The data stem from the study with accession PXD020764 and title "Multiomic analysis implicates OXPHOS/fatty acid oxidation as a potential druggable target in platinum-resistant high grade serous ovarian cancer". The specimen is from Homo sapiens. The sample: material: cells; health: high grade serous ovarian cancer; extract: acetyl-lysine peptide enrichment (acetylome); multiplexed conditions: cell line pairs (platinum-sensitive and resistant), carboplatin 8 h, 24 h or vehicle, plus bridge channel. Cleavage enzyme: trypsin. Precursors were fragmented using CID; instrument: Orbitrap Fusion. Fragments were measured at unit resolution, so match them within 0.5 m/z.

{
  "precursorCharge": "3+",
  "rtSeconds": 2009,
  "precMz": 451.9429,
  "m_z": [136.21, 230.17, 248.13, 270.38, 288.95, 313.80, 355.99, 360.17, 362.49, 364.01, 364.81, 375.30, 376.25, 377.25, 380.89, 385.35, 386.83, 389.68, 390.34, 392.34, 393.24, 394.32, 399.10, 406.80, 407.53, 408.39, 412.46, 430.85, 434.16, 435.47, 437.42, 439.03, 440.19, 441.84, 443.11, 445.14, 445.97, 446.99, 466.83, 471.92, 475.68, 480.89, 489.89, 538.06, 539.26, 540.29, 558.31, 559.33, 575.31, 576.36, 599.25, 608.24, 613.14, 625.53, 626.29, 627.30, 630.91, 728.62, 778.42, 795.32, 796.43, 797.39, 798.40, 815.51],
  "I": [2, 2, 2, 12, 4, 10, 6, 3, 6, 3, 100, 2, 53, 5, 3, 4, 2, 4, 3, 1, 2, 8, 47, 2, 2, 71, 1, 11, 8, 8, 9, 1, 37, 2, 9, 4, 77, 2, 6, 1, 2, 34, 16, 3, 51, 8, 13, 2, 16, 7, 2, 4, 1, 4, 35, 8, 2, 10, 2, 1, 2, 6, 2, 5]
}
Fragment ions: y1 +K[TMT6plex] at 376.25 | y2 +Y at 539.26 | y2^2+ at 270.38 | y3 +S at 626.29 | y3^2+ at 313.80 | y4^2+ +K[Acetyl] at 399.10 | b3 +[TMT6plex]-VTQ at 558.31 | b4 +K[Acetyl] at 728.62 | b4^2+ at 364.81 | b5 +S at 815.51 | b5^2+ at 408.39 | b6^2+ +Y at 489.89 | y3-H2O at 608.24 | b6-H2O^2+ at 480.89 | parent-H2O^3+ at 445.97 | y1 iso1 at 377.25 | b3 iso1 at 559.33 | y3 iso1 at 627.30
Candidates:
* [TMT6plex]-VTQK[Acetyl]SYK[TMT6plex], probability 95%
Modified residues: a TMT 6/10/11-plex tag on the N-terminus, acetylation on K4 and a TMT 6/10/11-plex tag on K7 | Calculated monoisotopic mass: 1352.8069 Da | Error: -0.1 ppm | Explained intensity: 72% | Backbone bonds with an ion: 4 of 6 | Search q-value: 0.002 | Source protein: Keratin, type II cytoskeletal 8 (KRT8, P05787) | Residues: 5-11 | Species: Homo sapiens